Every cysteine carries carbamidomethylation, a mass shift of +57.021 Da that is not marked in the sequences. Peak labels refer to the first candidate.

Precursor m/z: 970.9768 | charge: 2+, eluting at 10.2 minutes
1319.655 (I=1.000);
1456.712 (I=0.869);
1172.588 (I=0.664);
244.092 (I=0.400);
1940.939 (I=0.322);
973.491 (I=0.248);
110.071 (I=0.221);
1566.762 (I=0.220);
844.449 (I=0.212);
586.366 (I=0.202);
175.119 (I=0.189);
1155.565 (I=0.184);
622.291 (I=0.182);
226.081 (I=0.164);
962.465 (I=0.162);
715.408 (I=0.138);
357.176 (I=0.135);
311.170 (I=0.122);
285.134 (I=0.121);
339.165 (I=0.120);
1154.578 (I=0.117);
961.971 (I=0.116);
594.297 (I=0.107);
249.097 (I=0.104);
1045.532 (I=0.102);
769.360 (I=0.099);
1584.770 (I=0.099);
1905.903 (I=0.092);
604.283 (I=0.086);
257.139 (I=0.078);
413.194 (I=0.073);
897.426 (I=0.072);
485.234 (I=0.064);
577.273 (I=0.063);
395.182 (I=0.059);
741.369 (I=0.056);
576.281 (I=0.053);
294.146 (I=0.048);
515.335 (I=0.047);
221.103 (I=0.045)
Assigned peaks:
- y1, 175.119
- y5, 586.366
- y6, 715.408
- y7, 844.449
- y8, 973.491
- y10, 1172.588
- y11, 1319.655
- y12, 1456.712
- y13, 1584.770
- b2, 244.092
- b3, 357.176
- b4, 485.234
- b5, 622.291
- b6, 769.360
- b7, 897.426
- y10-H2O, 1154.578
- y10-NH3, 1155.565
- y13-H2O, 1566.762
- b2-H2O, 226.081
- b3-H2O, 339.165
- b5-H2O, 604.283
- a5, 594.297
- a6, 741.369
- parent-H2O++, 961.971
- parent-NH3++, 962.465
- parent, 1940.939
- HF-CO internal, 257.139
- HF internal, 285.134
- QHF internal, 413.194
- imm. H, 110.071
Sequence: ENIQHFQAEEEANLLR - 99%
Formula: C83H129N25O29
Calculated mass: 1939.9388 Da
Mass error: +0.1 ppm
Explained intensity: 90%
Bond coverage: 11 of 15
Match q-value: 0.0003
Order not shown by the fragments: E1-N2, A12-L15

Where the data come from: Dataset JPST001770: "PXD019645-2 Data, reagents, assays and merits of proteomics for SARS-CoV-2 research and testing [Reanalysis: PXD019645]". The sample was digested using trypsin. Mass spectrometer used: Orbitrap Fusion Lumos.